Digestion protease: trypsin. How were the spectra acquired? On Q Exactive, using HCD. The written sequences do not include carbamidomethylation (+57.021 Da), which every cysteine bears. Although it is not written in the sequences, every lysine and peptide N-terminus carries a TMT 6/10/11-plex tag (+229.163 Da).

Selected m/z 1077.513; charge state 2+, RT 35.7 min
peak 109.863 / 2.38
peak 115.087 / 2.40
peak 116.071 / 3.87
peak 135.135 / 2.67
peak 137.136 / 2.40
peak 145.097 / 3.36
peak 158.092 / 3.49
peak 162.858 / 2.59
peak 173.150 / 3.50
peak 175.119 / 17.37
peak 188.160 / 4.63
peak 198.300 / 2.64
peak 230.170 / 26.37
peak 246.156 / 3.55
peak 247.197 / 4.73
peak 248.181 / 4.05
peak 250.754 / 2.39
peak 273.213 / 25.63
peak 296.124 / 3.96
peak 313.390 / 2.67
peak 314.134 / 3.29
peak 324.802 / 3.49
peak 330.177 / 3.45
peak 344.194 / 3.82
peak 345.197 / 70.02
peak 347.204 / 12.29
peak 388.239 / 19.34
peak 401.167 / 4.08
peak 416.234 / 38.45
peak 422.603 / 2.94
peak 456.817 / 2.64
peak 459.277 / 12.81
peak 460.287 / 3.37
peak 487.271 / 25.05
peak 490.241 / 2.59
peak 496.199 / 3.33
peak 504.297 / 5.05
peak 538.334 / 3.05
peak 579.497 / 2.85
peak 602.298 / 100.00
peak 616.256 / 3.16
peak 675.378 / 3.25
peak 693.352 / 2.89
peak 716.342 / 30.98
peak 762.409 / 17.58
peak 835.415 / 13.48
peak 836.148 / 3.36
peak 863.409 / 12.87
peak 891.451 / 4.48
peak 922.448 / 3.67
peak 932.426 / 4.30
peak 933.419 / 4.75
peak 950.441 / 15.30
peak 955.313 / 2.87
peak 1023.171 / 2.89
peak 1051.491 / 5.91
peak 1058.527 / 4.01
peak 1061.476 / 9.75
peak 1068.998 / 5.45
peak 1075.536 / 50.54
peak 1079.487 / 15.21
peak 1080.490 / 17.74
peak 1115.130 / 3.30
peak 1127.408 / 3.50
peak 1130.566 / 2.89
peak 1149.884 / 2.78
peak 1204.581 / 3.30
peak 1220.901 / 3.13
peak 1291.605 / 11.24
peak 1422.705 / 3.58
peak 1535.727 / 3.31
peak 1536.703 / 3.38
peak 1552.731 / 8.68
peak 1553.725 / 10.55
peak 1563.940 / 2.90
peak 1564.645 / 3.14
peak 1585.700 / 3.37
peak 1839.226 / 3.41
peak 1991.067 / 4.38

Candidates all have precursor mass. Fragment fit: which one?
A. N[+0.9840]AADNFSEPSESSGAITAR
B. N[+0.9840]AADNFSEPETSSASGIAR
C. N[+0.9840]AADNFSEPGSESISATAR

Answer: A
Matched b and y ions by option: 19 for A, 14 for B and 15 for C.

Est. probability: 99%
Labelled peaks: y1-NH3+ at 158.092 | y1+ at 175.119 | cleaved tag at 230.170 | y2+ at 246.156 | internal SEP-H2O at 296.124 | internal SEP at 314.134 | y3-NH3+ at 330.177 | b1+ at 345.197 | y3+ at 347.204 | a2+ at 388.239 | internal SEPS at 401.167 | b2+ at 416.234 | a3+ at 459.277 | y4+ at 460.287 | b3+ at 487.271 | b4+ at 602.298 | y7+ at 675.378 | b5+ at 716.342 | y8+ at 762.409 | a6+ at 835.415 | b6+ at 863.409 | y9+ at 891.451 | a7+ at 922.448 | b7-H2O+ at 932.426 | b7-NH3+ at 933.419 | b7+ at 950.441 | a8+ at 1051.491 | b8-H2O+ at 1061.476 | precursor-NH3++ at 1068.998 | y11+ at 1075.536 | b8+ at 1079.487 | b8+ isotope at 1080.490 | y12+ at 1204.581 | y13+ at 1291.605 | y15+ at 1552.731 | y15+ isotope at 1553.725